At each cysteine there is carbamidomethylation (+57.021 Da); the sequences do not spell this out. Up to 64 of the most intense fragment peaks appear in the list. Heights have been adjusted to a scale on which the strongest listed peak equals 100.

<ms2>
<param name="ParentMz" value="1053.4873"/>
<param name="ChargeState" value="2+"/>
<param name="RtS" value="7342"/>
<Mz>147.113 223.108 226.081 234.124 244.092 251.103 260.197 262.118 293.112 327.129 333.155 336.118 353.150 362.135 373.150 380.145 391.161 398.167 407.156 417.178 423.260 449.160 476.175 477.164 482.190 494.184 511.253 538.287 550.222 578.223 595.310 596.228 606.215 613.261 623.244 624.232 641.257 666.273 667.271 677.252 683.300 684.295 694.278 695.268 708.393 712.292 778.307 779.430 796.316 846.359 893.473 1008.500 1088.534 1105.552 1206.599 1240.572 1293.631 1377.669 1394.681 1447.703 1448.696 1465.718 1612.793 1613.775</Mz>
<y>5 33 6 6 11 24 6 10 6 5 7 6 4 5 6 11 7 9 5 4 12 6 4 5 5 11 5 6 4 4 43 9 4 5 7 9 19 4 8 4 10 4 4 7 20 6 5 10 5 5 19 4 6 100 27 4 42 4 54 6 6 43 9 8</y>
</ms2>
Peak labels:
147.113 → y1
260.197 → y2
423.260 → y3
538.287 → y4
595.310 → y5
708.393 → y6
779.430 → y7
893.473 → y8
1008.500 → y9
1105.552 → y10
1206.599 → y11
1293.631 → y12
1394.681 → y13
1465.718 → y14
1612.793 → y15
251.103 → b2
380.145 → b3
494.184 → b4
641.257 → b5
712.292 → b6
1088.534 → y10-NH3
1447.703 → y14-H2O
1448.696 → y14-NH3
362.135 → b3-H2O
476.175 → b4-H2O
477.164 → b4-NH3
623.244 → b5-H2O
624.232 → b5-NH3
694.278 → b6-H2O
695.268 → b6-NH3
796.316 → b7-NH3
223.108 → a2
613.261 → a5
684.295 → a6
226.081 → int EN-H2O
234.124 → int NF-CO
244.092 → int EN
262.118 → int NF
293.112 → int YE
327.129 → int PDN
333.155 → int NFA
336.118 → int GDY
373.150 → int ENF-H2O
391.161 → int ENF
398.167 → int PDNA
407.156 → int YEN
511.253 → int PDNAI
Candidates:
1. SYENFATSTPDNAIGDYLK - high, 99%
Molecular formula: C93H136N22O34
Explained intensity: 88%
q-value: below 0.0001
Protein's organism: Bdellovibrio bacteriovorus
Precursor neutral mass: 2104.960 Da

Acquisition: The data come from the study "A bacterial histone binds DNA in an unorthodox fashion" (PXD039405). Sample details: organism: Bdellovibrio bacteriovorus; material: cells; extract: whole cell extract; method: Q Exactive, HCD, 120 min gradient. Proteolysis: trypsin. Fragmentation | HCD.